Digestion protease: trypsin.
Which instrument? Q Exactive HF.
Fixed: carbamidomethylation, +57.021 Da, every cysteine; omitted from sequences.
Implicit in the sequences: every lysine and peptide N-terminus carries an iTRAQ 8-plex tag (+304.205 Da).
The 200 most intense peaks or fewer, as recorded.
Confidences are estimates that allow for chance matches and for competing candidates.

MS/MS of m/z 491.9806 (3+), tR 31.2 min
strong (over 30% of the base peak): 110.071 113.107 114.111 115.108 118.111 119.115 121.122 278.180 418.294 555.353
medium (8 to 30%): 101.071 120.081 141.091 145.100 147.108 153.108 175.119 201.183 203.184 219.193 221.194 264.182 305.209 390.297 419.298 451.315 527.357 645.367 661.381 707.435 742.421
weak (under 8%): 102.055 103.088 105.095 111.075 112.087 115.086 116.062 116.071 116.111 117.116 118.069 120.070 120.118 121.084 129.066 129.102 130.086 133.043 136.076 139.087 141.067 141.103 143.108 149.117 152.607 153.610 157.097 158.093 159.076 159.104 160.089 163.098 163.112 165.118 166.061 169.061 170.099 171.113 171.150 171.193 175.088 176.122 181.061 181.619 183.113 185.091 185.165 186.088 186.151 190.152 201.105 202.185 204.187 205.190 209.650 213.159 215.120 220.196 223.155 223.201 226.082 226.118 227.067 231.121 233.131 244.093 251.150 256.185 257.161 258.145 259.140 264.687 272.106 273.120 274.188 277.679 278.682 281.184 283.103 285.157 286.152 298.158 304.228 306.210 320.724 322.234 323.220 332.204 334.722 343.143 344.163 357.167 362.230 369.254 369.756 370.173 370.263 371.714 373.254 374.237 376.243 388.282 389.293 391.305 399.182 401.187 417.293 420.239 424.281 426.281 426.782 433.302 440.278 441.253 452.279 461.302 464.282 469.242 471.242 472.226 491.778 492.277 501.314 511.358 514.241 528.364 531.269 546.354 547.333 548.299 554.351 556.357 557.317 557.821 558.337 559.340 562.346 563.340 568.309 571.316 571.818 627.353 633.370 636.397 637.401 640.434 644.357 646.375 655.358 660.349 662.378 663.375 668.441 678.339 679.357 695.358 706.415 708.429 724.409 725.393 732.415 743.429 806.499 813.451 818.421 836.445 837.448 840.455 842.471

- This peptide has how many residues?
  Its length is 8 residues.

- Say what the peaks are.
  101.071 is immonium Q | 110.071 is immonium H | 111.075 is immonium H isotope | 113.107 is tag reporter | 114.111 is tag reporter | 115.108 is tag reporter | 116.111 is tag reporter | 117.116 is tag reporter | 118.111 is tag reporter | 119.115 is tag reporter | 120.118 is tag reporter | 121.122 is tag reporter | 129.066 is AG internal | 158.093 is GQ-CO internal | 171.113 is VA internal | 185.165 is IV-CO internal | 186.088 is GQ internal | 213.159 is IV internal | 223.155 is HI-CO internal | 251.150 is HI internal | 278.180 is b(2)++ | 278.682 is b(2)++ isotope | 305.209 is tag ion | 306.210 is tag ion isotope | 334.722 is b(3)++ | 390.297 is a(1) | 391.305 is a(1) isotope | 418.294 is b(1) | 419.298 is b(1) isotope | 451.315 is y(1) | 527.357 is a(2) | 528.364 is a(2) isotope | 555.353 is b(2) | 556.357 is b(2) isotope | 562.346 is y(2)-NH3 | 636.397 is y(3) | 637.401 is y(3) isotope | 640.434 is a(3) | 668.441 is b(3) | 707.435 is y(4) | 806.499 is y(5)

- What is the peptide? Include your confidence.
  LHIVAGQK
P(correct): 95%
Looks chimeric with: LQDAPSGQVVR/3 at m/z 491.95, with 175.119 is y(1) | 274.188 is y(2) | 373.254 is y(3) | 501.314 is y(4) | 546.354 is b(2) | 558.337 is y(5) | 645.367 is y(6) | 661.381 is b(3) | 732.415 is b(4) | 742.421 is y(7) | 813.451 is y(8)